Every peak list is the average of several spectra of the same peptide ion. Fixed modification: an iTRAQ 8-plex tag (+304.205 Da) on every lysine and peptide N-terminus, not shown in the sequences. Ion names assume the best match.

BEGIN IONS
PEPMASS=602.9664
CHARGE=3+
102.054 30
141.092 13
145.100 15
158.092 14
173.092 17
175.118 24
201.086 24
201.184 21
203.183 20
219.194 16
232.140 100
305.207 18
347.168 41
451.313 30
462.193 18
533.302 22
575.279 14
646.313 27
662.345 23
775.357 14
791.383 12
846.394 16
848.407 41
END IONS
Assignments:
* 232.140 = y2
* 347.168 = y3
* 848.407 = b5
* 102.054 = immonium E
* 646.313 = y6
* 175.118 = y1
* 201.086 = int. AE
* 662.345 = b3
* 533.302 = b2
* 462.193 = y4
* 305.207 = cleaved tag
* 173.092 = int. AE-CO
* 846.394 = y8
* 158.092 = y1-NH3
* 575.279 = y5
* 775.357 = y7
* 791.383 = b4
Best candidate: PMEEGLAEAIDDGR, 0.99
Elemental formula: C68[13C]7H123N20[15N]O28S
Bonds covered: 12 of 13
Protein match: Elongation factor 2 (LOS1, Q9ASR1)
Taxon: Arabidopsis thaliana
Residues the ladder does not order: P1-M2

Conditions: Taxonomy: Arabidopsis thaliana. How were the ions fragmented? By HCD.